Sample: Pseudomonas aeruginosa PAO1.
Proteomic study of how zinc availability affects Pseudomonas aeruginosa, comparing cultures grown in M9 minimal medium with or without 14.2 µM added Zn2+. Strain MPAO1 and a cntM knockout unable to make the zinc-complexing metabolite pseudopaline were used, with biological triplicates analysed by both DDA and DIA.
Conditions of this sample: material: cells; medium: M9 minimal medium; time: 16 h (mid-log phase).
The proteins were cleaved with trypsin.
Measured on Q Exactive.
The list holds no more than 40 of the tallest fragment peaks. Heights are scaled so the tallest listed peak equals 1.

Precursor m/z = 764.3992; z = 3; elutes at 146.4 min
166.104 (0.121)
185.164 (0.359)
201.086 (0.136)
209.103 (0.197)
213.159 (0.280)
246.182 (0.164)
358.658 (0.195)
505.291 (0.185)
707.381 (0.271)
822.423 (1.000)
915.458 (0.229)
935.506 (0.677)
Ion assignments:
246.182  y2
505.291  y5
707.381  y7
822.423  y8
935.506  y9
213.159  b2
185.164  a2
201.086  AE internal
Candidate sequences:
- VLAEGTLTTLDNQIDTTTGTVK | 90%
Modified residues: none
Matched intensity: 81%
Bond coverage: 6 of 21
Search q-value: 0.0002
Source protein: Probable Resistance-Nodulation-Cell Division (RND) efflux membrane fusion protein (PA2528, Q9I0V5)
Residues: 272-293
Residues whose order the peaks leave open: V1-L2, A3-Q13, T18-T20, V21-K22